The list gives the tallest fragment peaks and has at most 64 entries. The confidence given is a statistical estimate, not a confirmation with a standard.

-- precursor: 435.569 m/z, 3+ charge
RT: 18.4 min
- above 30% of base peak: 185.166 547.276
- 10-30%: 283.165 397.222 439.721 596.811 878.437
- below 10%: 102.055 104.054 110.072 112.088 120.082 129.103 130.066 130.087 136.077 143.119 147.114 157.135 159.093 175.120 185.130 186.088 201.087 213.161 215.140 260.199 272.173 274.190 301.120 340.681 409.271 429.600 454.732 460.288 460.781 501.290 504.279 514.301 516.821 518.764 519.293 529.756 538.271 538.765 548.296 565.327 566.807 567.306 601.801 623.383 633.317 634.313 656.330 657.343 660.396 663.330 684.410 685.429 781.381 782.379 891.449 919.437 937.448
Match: LAEIPFDSERK
Probability correct: 99%
Runners-up: none
Calculated monoisotopic mass: 1303.6772 Da
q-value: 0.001
Protein's organism: Acididesulfobacillus acetoxydans
Measured neutral mass: 1303.685 Da
Assigned peaks:
y7++	439.72
y7	878.44
imm. F	120.08
y1-H2O	129.10
y5	634.31
a2	157.14
y6	781.38
b2	185.13
y1	147.11
y1-NH3	130.09
imm. R-NH3	112.09
y4	519.29
imm. E	102.06

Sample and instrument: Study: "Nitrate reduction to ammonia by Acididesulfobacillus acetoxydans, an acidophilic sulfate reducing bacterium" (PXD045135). Origin (species): Acididesulfobacillus acetoxydans. The sample: strain: DSM 29876; material: cells; medium: anoxic basal medium with glycerol and yeast extract; time: mid-exponential phase; treatment: nitrate as electron acceptor (20 mM nitrate). Protein cleavage by trypsin. Instrument: Orbitrap Exploris 480; fragmentation: HCD.